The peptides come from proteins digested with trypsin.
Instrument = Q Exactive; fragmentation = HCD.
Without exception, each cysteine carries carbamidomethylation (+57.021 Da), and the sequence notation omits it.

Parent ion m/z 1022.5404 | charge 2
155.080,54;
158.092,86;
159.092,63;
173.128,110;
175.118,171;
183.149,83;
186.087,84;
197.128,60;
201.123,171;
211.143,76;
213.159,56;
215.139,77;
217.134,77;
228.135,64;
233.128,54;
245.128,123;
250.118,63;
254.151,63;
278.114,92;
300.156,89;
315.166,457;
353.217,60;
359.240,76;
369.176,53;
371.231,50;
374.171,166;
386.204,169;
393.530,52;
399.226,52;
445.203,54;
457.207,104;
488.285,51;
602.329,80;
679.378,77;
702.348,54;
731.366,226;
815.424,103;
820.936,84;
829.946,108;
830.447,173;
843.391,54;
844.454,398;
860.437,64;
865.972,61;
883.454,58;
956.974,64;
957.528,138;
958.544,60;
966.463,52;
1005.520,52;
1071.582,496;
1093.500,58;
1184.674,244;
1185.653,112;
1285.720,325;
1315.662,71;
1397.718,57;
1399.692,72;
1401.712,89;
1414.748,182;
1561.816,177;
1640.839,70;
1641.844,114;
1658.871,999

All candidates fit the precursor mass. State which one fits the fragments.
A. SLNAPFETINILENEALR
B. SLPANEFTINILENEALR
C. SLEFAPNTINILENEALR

A, that is, SLNAPFETINILENEALR.

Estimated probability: 0.99
Assignments: 1658.871 (y14), 1071.582 (y9), 315.166 (b3), 844.454 (y7), 1285.720 (y11), 1184.674 (y10), 731.366 (y6), 1414.748 (y12), 1561.816 (y13), 830.447 (y14²⁺ 13C), 175.118 (y1), 201.123 (b2), 386.204 (b4), 374.171 (internal-PFE), 957.528 (y8), 245.128 (internal-PF), 1641.844 (y14-NH3), 173.128 (a2), 829.946 (y14²⁺), 158.092 (y1-NH3), 820.936 (y14-H2O²⁺), 186.087 (internal-NA), 602.329 (y5), 217.134 (internal-PF-CO), 215.139 (internal-TI), 359.240 (y3), 1640.839 (y14-H2O), 228.135 (internal-LN), 197.128 (internal-TI-H2O), 1397.718 (y12-NH3), 843.391 (b8-NH3), 702.348 (internal-PFETIN), 369.176 (b4-NH3), 488.285 (y4)